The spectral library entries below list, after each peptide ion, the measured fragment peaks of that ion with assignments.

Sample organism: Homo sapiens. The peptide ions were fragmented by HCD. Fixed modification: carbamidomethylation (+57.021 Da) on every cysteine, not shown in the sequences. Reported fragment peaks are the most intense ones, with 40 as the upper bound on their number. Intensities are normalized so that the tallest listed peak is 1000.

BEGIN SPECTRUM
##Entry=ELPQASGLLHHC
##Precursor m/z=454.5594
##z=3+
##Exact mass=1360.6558
#peak_mz	intensity	label
101.07	95	imm(Q)
102.06	233	a1
110.07	688	imm(H)
115.09	324
120.08	110
129.10	255
136.08	337
143.12	382
147.11	225
149.02	99
157.06	203
171.11	86
173.13	98
175.07	86
175.12	250
179.05	207	y1
197.13	439
198.12	186
201.12	116
215.14	1000	a2
226.12	445
251.17	208
297.16	110	internal-PQA
316.11	476	y2
365.22	179
365.72	195
373.85	355
412.19	91	y7++
458.25	199
503.23	240	y9-NH3++
522.77	90
550.31	165
560.27	195	y10++
566.25	235	y4
593.27	85
706.39	101
736.35	93	y6
793.43	296
823.38	209	y7
894.41	104	y8
END SPECTRUM
Match probability: 99%

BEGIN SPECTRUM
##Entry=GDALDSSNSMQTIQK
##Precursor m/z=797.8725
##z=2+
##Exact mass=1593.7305
#peak_mz	intensity	label
120.08	181
129.10	374	y1-H2O
130.09	183	y1-NH3
147.11	213	y1
173.06	107	b2
175.12	69
215.73	53
216.10	233	a3
242.15	56	internal-IQ
244.09	1000	b3
257.16	95	y2-H2O
258.14	248	y2-NH3
275.17	218	y2
300.16	87	internal-DAL
305.18	81
311.17	109
321.13	71
329.18	169	a4
357.18	70	b4
388.25	107	y3
413.55	55
454.19	54	b5-H2O
459.16	54
472.20	54	b5
489.30	389	y4
546.20	84
617.36	167	y5
702.84	322	y13-H2O++
731.32	70
764.88	104
781.35	66
835.42	271	y7
949.47	186	y8
1029.92	63
1036.51	288	y9
1123.54	347	y10
1220.55	96	y11-H2O
1221.54	100	y11-NH3
1238.57	665	y11
1351.64	65	y12
END SPECTRUM
Match probability: 99%